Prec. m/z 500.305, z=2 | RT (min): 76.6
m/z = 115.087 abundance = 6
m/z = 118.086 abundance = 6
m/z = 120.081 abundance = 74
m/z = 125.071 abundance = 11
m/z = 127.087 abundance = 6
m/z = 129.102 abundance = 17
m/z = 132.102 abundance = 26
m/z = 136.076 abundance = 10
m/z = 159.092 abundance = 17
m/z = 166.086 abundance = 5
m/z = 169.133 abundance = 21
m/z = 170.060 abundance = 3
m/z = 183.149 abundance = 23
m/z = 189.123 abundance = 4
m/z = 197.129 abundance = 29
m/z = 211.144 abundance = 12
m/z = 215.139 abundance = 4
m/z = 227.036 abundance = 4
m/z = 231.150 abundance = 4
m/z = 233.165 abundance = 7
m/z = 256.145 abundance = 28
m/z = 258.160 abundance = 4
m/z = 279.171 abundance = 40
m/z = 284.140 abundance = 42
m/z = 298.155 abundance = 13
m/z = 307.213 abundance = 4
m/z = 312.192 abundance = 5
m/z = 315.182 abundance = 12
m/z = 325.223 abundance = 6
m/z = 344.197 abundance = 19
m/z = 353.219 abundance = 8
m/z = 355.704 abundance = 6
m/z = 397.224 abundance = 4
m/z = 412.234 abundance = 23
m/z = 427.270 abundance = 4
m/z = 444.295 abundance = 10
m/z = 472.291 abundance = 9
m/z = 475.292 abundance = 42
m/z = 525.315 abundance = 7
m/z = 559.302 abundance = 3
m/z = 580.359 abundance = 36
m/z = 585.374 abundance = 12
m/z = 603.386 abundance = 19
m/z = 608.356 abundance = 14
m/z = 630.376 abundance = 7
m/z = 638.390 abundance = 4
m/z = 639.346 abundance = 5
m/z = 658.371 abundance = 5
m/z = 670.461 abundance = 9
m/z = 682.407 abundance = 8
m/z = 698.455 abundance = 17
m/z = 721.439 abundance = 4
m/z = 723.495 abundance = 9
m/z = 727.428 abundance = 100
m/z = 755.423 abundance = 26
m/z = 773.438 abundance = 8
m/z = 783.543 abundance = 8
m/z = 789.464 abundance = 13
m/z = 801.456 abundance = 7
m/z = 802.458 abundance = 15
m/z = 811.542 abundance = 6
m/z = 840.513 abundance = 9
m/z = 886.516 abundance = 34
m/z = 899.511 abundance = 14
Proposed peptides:
#1 LPWKPVFI [0.99]
PTMs: none | Molecular formula: C53H78N10O9 | Taxon: Homo sapiens | Precursor neutral mass: 998.595 Da
Assignments: 132.102 (y1); 279.171 (y2); 475.292 (y4); 603.386 (y5); 789.464 (y6); 886.516 (y7); 211.144 (b2); 397.224 (b3); 525.315 (b4); 721.439 (b6); 183.149 (a2); 325.223 (KPV internal); 344.197 (PVF internal); 412.234 (PWK internal); 472.291 (KPVF internal); 608.356 (PWKPV internal); 755.423 (PWKPVF internal); 120.081 (F immonium); 159.092 (W immonium)

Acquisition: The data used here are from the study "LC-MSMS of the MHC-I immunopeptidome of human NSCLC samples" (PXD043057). Organism: Homo sapiens. Frozen tumor tissue homogenized in CHAPS lysis buffer; MHC I complexes immunoprecipitated with W6/32 antibody beads, acid-eluted, peptides desalted on C18 stage tips; label-free nanoLC-MS/MS (C18, positive mode) on Q Exactive HF or Orbitrap Exploris 480. Conditions of this sample: material: lung tumor tissue; clinical group: non-small cell lung carcinoma; extract: MHC class I immunoprecipitation (W6/32), eluted peptides. Sample preparation did not include digestion with a protease.